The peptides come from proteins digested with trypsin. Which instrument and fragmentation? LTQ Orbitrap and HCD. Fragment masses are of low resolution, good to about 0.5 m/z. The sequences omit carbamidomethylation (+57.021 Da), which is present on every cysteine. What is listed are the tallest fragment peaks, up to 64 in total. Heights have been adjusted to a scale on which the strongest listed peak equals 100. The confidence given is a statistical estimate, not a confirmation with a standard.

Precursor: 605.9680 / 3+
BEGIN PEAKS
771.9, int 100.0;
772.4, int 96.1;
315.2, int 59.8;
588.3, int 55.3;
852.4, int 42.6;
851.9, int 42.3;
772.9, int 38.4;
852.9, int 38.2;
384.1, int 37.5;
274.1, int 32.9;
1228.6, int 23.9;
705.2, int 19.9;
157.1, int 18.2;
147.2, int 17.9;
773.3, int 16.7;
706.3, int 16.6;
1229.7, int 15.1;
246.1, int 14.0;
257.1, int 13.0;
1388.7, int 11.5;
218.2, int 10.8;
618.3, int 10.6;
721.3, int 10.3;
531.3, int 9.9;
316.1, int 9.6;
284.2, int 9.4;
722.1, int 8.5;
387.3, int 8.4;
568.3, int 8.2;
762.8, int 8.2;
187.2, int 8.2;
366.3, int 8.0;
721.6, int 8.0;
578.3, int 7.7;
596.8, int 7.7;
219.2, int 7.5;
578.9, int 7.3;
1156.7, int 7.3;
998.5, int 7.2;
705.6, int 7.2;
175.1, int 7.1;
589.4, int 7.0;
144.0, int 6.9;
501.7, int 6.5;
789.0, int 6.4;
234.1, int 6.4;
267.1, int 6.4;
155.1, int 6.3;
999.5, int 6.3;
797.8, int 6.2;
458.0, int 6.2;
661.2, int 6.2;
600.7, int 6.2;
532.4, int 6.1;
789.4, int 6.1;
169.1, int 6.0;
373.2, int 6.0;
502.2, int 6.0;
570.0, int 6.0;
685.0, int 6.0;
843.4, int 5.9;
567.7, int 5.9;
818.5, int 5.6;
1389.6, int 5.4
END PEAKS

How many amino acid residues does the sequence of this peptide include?
It contains 17 residues.

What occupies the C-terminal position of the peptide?
Lysine, i.e. K.

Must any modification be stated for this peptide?
Negative.

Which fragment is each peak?
147.2 (y1+) | 218.2 (y2+) | 246.1 (a2+) | 257.1 (b2-NH3+ or y5-H2O++) | 274.1 (b2+) | 315.2 (y3+) | 501.7 (y10++) | 531.3 (y5+) | 568.3 (y16+++) | 570.0 (y12-H2O++) | 578.9 (y12++) | 618.3 (y6+) | 705.2 (y7+) | 721.3 (y14++) | 762.8 (y15-H2O++) | 771.9 (y15++) | 818.5 (y8+) | 852.4 (y16++) | 998.5 (b9+) | 1156.7 (y12+)

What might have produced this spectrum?
LCTERPGPSLSSSEPAK
Probability: 99%

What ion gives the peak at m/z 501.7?
At m/z 501.7: y10++, corresponding to the last 10 residues (PSLSSSEPAK), charge 2+.

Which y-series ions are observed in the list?
y1, y2, y3, y5, y6, y7, y8, y10, y12, y14, y15 and y16.

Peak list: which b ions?
b2 and b9.

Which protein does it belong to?
CLOCK-interacting pacemaker (Cipc, Q8R0W1), residues 221 to 237.